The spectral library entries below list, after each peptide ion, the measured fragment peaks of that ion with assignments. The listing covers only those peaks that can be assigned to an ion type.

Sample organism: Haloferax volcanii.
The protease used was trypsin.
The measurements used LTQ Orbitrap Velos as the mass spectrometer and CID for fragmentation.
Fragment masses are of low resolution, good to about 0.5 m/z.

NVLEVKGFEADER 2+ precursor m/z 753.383
304.21:28% [y2] / 456.38:24% [b4] / 647.04:54% [y11^2+] / 766.43:19% [y6] / 823.42:100% [y7] / 824.59:31% [y7 13C]
951.67:36% [y8] / 1050.75:47% [y9] / 1051.80:13% [y9 13C] / 1179.64:37% [y10] / 1185.76:15% [b11-17]
Chance of being right: 99%